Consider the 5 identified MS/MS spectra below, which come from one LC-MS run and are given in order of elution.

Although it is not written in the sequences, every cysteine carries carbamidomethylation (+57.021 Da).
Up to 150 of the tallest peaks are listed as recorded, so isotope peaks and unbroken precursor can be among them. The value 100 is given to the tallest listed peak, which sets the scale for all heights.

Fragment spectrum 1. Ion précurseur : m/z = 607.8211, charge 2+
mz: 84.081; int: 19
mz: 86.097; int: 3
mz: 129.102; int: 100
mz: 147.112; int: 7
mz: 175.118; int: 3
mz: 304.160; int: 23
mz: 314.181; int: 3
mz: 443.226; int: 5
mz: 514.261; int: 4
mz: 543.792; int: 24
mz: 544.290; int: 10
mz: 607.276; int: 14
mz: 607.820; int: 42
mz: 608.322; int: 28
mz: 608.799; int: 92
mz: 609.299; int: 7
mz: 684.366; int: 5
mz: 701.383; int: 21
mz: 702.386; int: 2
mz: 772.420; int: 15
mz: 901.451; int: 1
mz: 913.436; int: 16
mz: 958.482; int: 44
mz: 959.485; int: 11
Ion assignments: 129.102 y1-18, 958.482 y9, 607.820 parent^2+, 608.322 parent^2+ isotope, 543.792 y10^2+, 701.383 y6, 84.081 immonium K-17, 772.420 y7, 959.485 y9 isotope, 544.290 y10^2+ isotope, 147.112 y1, 443.226 b5, 514.261 b6, 314.181 b4, 86.097 immonium L/I, 702.386 y6 isotope, 901.451 y8
Suggested sequence: GAKGEAPENTLK, confident
Cleavages seen: 6 of 11
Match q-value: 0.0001
Organism: Pseudomonas putida

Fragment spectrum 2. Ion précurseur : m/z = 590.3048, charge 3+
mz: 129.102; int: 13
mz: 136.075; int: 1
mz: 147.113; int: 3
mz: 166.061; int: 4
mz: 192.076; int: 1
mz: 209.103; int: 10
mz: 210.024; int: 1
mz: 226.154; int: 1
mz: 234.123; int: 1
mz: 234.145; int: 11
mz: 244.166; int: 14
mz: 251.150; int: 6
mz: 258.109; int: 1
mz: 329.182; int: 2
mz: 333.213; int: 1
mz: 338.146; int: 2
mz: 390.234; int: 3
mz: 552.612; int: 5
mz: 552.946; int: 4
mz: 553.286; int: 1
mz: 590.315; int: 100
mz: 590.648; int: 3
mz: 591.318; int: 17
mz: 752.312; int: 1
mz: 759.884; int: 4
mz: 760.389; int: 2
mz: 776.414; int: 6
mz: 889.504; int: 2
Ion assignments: 129.102 y1-18, 234.145 y2, 776.414 y7, 251.150 b2, 552.612 y15^3+, 759.884 y14^2+, 552.946 y15^3+ isotope, 147.113 y1, 760.389 y14^2+ isotope, 329.182 internal AEK, 889.504 y8, 333.213 y3
Suggested sequence: IHGEDAEKISDIQVSK, fairly confident
Cleavages seen: 7 of 15
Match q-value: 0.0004
Organism: Pseudomonas putida

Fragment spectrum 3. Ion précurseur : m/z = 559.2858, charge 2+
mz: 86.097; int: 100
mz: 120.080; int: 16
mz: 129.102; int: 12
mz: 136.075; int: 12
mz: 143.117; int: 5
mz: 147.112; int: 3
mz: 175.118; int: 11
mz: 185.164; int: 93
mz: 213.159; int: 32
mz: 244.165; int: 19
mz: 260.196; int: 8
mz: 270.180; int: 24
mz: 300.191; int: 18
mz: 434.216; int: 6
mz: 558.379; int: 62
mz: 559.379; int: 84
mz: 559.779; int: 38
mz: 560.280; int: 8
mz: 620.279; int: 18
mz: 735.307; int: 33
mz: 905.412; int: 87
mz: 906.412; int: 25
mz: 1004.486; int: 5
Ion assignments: 86.097 immonium L/I, 185.164 a2, 905.412 y8, 735.307 y6, 213.159 b2, 906.412 y8 isotope, 270.180 b3, 620.279 y5, 175.118 y1, 434.216 y3, 1004.486 y9
Suggested sequence: IVGIDADVCR, confident
Cleavages seen: 7 of 9
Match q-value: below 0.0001
Organism: Pseudomonas putida

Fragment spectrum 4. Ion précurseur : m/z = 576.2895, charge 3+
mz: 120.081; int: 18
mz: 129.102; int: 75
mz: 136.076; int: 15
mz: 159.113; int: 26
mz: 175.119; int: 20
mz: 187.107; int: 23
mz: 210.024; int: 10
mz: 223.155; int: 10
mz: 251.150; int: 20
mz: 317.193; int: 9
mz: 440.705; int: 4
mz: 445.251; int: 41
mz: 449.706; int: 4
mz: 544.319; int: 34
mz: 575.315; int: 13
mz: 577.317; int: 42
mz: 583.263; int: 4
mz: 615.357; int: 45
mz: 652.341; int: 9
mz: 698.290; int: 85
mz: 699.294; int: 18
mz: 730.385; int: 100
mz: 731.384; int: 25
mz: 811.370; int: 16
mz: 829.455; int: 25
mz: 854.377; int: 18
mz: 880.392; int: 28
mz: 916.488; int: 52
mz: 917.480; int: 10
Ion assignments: 730.385 y7, 698.290 b6, 916.488 y9, 615.357 y6, 445.251 y4, 544.319 y5, 880.392 b8-18, 159.113 internal SV-28, 731.384 y7 isotope, 829.455 y8, 187.107 internal SV, 251.150 b2, 175.119 y1, 699.294 b6 isotope, 811.370 b7, 223.155 a2, 317.193 y3, 440.705 b8-18^2+, 449.706 b8^2+, 583.263 b5
Suggested sequence: HITACDISVDAVQAAR, confident
Cleavages seen: 11 of 15
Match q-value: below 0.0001
Organism: Pseudomonas putida

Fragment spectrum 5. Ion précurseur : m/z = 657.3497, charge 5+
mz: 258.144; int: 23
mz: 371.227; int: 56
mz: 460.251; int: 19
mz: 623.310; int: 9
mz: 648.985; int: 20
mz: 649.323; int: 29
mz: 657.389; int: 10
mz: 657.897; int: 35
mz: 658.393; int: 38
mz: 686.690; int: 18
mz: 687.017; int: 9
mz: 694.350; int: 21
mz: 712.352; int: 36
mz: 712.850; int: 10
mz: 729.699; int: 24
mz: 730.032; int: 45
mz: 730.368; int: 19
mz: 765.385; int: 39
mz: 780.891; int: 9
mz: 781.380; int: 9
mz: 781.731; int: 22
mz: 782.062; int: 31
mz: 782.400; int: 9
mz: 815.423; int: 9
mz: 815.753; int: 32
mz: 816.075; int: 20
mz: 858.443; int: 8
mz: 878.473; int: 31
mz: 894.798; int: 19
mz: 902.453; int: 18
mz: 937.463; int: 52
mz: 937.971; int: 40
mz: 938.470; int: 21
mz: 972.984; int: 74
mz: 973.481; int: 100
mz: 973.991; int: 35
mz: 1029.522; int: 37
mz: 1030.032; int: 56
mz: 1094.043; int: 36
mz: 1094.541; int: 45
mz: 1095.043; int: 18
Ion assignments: 973.481 y18^2+ isotope, 972.984 y18^2+, 371.227 b4, 1030.032 y19^2+ isotope, 937.463 y17^2+, 1094.541 y20^2+ isotope, 730.032 y20^3+ isotope, 937.971 y17^2+ isotope, 765.385 y7, 1029.522 y19^2+, 1094.043 y20^2+, 712.352 y13^2+, 973.991 y18^2+ 2nd isotope, 878.473 y8, 782.062 y22^3+ isotope, 649.323 y18^3+ isotope, 729.699 y20^3+, 258.144 internal SVA, 781.731 y22^3+, 938.470 y17^2+ 2nd isotope, 694.350 y6, 648.985 y18^3+, 730.368 y20^3+ 2nd isotope, 460.251 y4, 1095.043 y20^2+ 2nd isotope, 686.690 y19^3+, 712.850 y13^2+ isotope, 782.400 y22^3+ 2nd isotope, 623.310 y5, 780.891 y14^2+, 815.423 y23^3+
Suggested sequence: ISVAIVGAGATGVELAAELHHAAHELAAYGLDR, fairly confident
Cleavages seen: 14 of 32
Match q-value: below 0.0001
Organism: Pseudomonas putida

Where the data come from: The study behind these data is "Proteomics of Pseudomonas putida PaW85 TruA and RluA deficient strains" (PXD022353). Taxon: Pseudomonas putida KT2440. Recorded for this sample: strain: PaW85 (KT2440 isogenic); material: whole cells; genotype: wild type; medium: M9 glucose + casamino acids; time: mid-log phase. Proteins were cut into peptides with trypsin. The spectra were recorded on LTQ Orbitrap XL.